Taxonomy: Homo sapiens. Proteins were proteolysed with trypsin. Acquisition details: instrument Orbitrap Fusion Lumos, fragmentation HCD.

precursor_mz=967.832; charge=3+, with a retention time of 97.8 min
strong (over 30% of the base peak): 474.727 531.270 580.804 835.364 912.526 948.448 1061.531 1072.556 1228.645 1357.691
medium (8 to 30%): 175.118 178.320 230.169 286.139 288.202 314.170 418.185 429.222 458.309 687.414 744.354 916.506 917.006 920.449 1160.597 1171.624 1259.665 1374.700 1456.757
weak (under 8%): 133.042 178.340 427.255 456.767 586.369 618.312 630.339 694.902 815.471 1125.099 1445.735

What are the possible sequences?
[TMT6plex]-IC[Carbamidomethyl]DGC[Carbamidomethyl]IIVVDAVEGVC[Carbamidomethyl]PQTQAVLR 99%

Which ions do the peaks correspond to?
ion	m/z
Imm-C(cam)	133.042
y1	175.118
tag ion	230.169
internal VDA	286.139
y2	288.202
internal VVD	314.170
internal IVVD	427.255
y8++	456.767
y4	458.309
y5	586.369
b3	618.312
y6	687.414
y7	815.471
b5	835.364
y8	912.526
a6	920.449
b6	948.448
b7	1061.531
y9	1072.556
b8	1160.597
y10	1171.624
y11	1228.645
b9	1259.665
y12	1357.691
b10	1374.700
b11	1445.735
y13	1456.757